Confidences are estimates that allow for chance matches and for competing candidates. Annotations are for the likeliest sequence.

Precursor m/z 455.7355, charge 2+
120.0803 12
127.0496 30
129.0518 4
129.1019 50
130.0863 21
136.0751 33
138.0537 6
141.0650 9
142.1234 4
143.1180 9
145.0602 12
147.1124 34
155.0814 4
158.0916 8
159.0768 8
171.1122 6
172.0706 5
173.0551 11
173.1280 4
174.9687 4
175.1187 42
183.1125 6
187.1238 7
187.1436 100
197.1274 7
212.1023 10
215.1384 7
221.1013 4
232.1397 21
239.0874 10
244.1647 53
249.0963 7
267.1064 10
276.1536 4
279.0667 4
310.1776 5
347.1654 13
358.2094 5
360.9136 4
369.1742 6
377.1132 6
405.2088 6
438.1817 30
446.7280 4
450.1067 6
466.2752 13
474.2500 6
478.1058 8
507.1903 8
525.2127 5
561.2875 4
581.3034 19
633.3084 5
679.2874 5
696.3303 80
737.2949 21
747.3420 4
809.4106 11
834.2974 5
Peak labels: 175.1187 = y1 +R, 466.2752 = y3 +YK, 581.3034 = y4 +D, 696.3303 = y5 +D, 809.4106 = y6 +L, 405.2088 = y6(2+), 215.1384 = b2 +TL, 158.0916 = y1-NH3, 197.1274 = b2-H2O, 187.1436 = a2, 446.7280 = precursor-H2O(2+), 136.0751 = imm Y
Likeliest peptide: TLDDYKR
Posterior probability: 98%
Chemical formula: C39H63N11O14
Theoretical neutral mass: 909.4556 Da
Share of listed intensity explained: 39%
Cleavages seen: 5 of 6
Measured neutral mass: 909.456 Da
Order not shown by the fragments: Y5-K6

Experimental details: The sample under study is from Arabidopsis thaliana. Digest: trypsin. Acquired on Orbitrap Exploris 480 with HCD.